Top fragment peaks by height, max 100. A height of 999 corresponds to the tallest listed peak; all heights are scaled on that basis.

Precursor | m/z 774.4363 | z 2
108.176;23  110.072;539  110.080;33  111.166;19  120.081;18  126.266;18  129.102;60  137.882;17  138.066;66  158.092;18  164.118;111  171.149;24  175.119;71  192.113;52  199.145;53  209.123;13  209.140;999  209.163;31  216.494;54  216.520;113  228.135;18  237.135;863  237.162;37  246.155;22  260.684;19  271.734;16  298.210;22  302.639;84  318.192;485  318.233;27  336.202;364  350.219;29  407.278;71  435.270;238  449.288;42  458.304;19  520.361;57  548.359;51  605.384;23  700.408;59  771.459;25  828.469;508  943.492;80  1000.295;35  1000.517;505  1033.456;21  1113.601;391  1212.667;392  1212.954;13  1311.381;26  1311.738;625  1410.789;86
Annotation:
y1	175.12
y2	246.16
y4	458.30
y7	700.41
y9	828.47
y10	943.49
y11	1000.52
y12	1113.60
y13	1212.67
y14	1311.74
y15	1410.79
b2	237.14
b3	336.20
b4	435.27
b5	548.36
b6	605.38
y1-NH3	158.09
b3-H2O	318.19
a2	209.14
a4	407.28
a5	520.36
int VV-CO	171.15
int VV	199.15
int NI	228.14
int VVV	298.21
imm. H	110.07
Suggested sequence: HVVVIGDGAGANIVAR (very high)
Molecular formula: C67H114N22O20 | Monoisotopic mass: 1546.8580 Da | Mass error: +0.0 ppm | Share of listed intensity explained: 87% | Bonds covered: 11 of 15 | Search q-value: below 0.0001 | Protein: Ndr (EmuJ_001065500, A0A068YLB9) | Position in protein: 108-123 | Species: Echinococcus multilocularis | Measured neutral mass: 1546.858 Da

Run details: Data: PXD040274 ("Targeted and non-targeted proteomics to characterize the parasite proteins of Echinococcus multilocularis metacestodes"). The sample originates from Echinococcus multilocularis. Conditions of this sample: material: metacestode vesicle tissue; method: nanoLC C18, Q Exactive, data-dependent label-free. enzyme=trypsin. These are HCD spectra.